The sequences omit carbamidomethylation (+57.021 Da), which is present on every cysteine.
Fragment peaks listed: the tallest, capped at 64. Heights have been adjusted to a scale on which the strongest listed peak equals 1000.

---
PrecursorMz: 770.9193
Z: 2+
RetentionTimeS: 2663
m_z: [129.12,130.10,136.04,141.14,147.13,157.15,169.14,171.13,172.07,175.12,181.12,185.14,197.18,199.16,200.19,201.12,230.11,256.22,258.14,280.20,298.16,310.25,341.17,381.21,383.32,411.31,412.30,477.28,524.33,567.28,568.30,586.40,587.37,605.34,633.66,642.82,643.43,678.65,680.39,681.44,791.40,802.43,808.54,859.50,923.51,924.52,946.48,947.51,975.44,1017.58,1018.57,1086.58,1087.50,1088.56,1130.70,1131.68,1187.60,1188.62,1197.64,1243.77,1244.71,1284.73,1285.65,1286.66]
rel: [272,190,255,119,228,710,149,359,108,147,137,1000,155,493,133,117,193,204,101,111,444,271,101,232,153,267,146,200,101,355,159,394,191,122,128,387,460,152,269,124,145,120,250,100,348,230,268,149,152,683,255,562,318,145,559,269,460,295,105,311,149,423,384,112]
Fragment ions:
| m/z | ion |
|---|---|
| 175.12 | y1 |
| 859.50 | y7 |
| 946.48 | y8 |
| 1017.58 | y9 |
| 1130.70 | y10 |
| 1243.77 | y11 |
| 199.16 | b2 |
| 298.16 | b3 |
| 411.31 | b4 |
| 524.33 | b5 |
| 157.15 | y1-H2O |
| 256.22 | y2-H2O |
| 181.12 | b2-H2O |
| 280.20 | b3-H2O |
| 171.13 | a2 |
| 383.32 | a4 |
| 947.51 | y8+i |
| 1018.57 | y9+i |
| 1131.68 | y10+i |
| 1244.71 | y11+i |
Best hit: TPVIIASNNLDEVR
Posterior probability: 0.99
Modified residues: none | Chemical formula: C66H113N19O23 | Mass error: -1.1 ppm | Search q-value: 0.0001 | Protein match: Uncharacterized protein (A0A913YQY9) | Organism: Exaiptasia diaphana | Neutral mass: 1539.824 Da | Order not fixed by the main ion series: T1-P2, N8-V13

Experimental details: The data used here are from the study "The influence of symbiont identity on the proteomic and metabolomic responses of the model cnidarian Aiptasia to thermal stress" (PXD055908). In terms of species, the sample is from Exaiptasia diaphana. Sample details: material: host tissue fraction (symbionts removed). The proteins underwent trypsin digestion. Recorded with HCD fragmentation (instrument: Orbitrap Fusion Lumos). Low-resolution MS/MS; allow 0.5 m/z on fragment masses.